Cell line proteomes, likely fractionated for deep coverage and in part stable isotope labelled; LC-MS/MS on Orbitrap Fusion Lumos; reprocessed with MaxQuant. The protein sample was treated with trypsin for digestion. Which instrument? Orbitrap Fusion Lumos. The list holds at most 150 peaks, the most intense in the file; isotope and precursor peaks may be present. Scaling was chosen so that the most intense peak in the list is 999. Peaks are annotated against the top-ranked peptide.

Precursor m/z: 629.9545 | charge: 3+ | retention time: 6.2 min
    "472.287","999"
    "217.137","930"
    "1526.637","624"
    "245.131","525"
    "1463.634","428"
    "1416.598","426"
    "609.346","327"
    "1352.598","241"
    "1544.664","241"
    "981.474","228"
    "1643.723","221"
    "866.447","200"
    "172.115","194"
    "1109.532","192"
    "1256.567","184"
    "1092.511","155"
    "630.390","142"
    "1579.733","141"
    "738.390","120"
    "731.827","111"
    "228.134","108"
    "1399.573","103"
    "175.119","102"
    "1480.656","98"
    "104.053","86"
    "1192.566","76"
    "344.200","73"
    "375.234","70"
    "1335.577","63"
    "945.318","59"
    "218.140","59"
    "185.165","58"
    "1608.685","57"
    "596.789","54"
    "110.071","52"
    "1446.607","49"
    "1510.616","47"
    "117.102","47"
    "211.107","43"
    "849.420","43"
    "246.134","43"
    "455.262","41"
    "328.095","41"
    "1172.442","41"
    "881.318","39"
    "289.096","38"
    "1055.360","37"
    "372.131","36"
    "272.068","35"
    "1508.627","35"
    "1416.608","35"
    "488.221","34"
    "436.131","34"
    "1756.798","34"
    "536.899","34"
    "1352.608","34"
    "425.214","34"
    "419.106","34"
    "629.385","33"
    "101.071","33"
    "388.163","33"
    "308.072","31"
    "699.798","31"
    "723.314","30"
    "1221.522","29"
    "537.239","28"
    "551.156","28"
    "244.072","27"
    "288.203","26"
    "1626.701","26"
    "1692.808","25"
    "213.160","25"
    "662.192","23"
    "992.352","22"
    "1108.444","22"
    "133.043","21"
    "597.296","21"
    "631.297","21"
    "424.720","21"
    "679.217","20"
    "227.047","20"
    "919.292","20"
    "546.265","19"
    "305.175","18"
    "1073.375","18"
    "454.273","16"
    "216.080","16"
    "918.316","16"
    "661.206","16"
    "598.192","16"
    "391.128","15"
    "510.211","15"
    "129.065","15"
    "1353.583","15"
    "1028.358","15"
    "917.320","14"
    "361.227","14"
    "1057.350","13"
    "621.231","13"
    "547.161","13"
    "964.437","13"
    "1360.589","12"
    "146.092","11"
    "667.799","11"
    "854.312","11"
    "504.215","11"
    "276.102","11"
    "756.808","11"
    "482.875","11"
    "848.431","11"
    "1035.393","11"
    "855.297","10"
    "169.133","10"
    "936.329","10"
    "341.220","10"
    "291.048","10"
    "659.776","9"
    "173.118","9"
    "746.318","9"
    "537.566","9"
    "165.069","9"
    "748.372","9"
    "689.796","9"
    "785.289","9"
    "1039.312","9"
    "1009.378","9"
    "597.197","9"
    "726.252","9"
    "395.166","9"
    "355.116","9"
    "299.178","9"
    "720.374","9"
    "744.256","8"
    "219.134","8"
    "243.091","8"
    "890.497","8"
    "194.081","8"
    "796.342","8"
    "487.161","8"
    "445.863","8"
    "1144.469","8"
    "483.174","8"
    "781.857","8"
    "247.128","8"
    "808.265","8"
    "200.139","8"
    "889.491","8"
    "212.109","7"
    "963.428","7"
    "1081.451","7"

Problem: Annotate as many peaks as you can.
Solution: 101.07 -> imm. Q, 104.05 -> imm. M, 110.07 -> imm. H, 133.04 -> imm. C(cam), 175.12 -> y1, 185.17 -> LV-CO internal, 213.16 -> LV internal, 217.14 -> a2, 218.14 -> a2 13C, 228.13 -> y4-NH3^2, 245.13 -> b2, 246.13 -> b2 13C, 276.10 -> M[+15.9949]Q internal, 288.20 -> y2, 289.10 -> QC[+57.0215] internal, 305.18 -> y5^2, 308.07 -> C[+57.0215]M[+15.9949] internal, 341.22 -> LVQ internal, 344.20 -> b3, 375.23 -> y3, 388.16 -> VQC[+57.0215] internal, 391.13 -> M[+15.9949]QD internal, 395.17 -> QEH internal, 424.72 -> y7-H2O^2, 425.21 -> y7-NH3^2, 436.13 -> QC[+57.0215]M[+15.9949] internal, 454.27 -> y4-H2O, 455.26 -> y4-NH3, 472.29 -> y4, 546.27 -> y9-H2O^2, 551.16 -> C[+57.0215]M[+15.9949]QD internal, 609.35 -> y5, 699.80 -> y11-H2O^2, 720.37 -> y6-H2O, 738.39 -> y6, 848.43 -> y7-H2O, 849.42 -> y7-NH3, 866.45 -> y7, 981.47 -> y8, 1092.51 -> y9-NH3, 1109.53 -> y9, 1192.57 -> y10-CH4SO, 1256.57 -> y10, 1352.60 -> y11-CH4SO, 1399.57 -> y11-NH3, 1416.60 -> y11, 1480.66 -> y12-CH4SO, 1526.64 -> y12-H2O, 1544.66 -> y12, 1579.73 -> y13-CH4SO, 1626.70 -> y13-NH3, 1643.72 -> y13, 1692.81 -> y14-CH4SO, 1756.80 -> y14

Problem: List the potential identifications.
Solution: MLVQC[+57.0215]M[+15.9949]QDQEHPSIR 99%

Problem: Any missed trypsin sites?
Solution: Missed sites: 0.

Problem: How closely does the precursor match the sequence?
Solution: A theoretical m/z of 629.9552 puts the error at -1.1 ppm.